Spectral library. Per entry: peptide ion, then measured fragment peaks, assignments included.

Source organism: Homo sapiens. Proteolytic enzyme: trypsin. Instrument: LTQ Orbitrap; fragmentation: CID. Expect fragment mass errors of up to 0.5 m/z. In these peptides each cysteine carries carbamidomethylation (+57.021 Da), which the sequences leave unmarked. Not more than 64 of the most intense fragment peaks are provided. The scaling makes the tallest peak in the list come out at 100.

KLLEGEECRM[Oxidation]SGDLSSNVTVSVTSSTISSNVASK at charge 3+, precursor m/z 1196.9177
416.17=5, 761.44=9 = b13++,
877.62=5 = y26+++, 889.21=6,
923.69=7, 930.68=6,
951.06=5, 962.07=5 = b17++,
965.78=9, 979.58=10,
988.85=8, 993.71=14 = y10,
1011.87=14 = b18++, 1038.85=7,
1061.92=9 = b19++, 1062.63=14,
1080.12=7, 1083.51=5,
1089.74=6, 1093.59=6,
1107.67=6, 1109.47=8,
1111.80=18 = b20++ or y23-H2O++, 1114.32=8,
1116.01=6, 1116.73=12 = y32+++,
1124.19=11, 1128.34=8,
1155.23=16 = b21++ or y24-H2O++, 1163.95=8 = y24++,
1169.90=21, 1172.67=19,
1175.92=100, 1180.53=8,
1181.58=14 = y12, 1182.41=14,
1245.72=7, 1255.31=7 = b23++,
1267.54=6, 1280.74=17 = y13,
1335.36=5, 1364.24=7,
1367.50=18 = y14, 1368.69=15 = y14 isotope,
1395.85=8 = y27++, 1400.43=6,
1425.33=5, 1440.86=7,
1449.38=20 = b27++, 1460.66=9 = y28++,
1467.95=6, 1492.49=6,
1521.57=6 = b13, 1524.87=6 = y29++,
1545.37=9, 1553.43=25 = y30++,
1567.08=6, 1567.75=14 = y16,
1617.94=9 = y31++, 1625.29=5,
1629.60=9, 1671.49=6,
1678.82=6, 1780.76=9 = y18 or a16
Assignment confidence: 99%